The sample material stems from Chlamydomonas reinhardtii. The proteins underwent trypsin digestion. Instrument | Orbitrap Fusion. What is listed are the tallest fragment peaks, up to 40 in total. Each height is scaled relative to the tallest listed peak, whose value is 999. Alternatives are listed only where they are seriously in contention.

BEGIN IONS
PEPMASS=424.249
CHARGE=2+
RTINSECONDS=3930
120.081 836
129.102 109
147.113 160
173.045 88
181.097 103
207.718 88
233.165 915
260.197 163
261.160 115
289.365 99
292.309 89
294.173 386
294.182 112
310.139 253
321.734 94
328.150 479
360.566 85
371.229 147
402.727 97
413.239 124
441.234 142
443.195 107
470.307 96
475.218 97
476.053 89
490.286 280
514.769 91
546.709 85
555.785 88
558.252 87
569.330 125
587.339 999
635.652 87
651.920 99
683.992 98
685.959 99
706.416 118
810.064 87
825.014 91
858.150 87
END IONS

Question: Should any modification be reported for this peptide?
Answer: None.

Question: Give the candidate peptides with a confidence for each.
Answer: LFPTEIK, probability 0.90

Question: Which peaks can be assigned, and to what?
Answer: 587.339 [y5], 233.165 [a2], 120.081 [immonium F], 328.150 [PTE internal], 294.173 [y5(2+)], 490.286 [y4], 310.139 [PTE-H2O internal], 260.197 [y2], 147.113 [y1], 371.229 [y3-H2O], 441.234 [PTEI internal], 569.330 [y5-H2O], 261.160 [b2], 129.102 [y1-H2O], 475.218 [FPTE internal]

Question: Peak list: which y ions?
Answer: y1, y2, y4 and y5.

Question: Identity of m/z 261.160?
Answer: Peak at m/z 261.160, assigned b2: the first 2 residues (LF), charge 1+.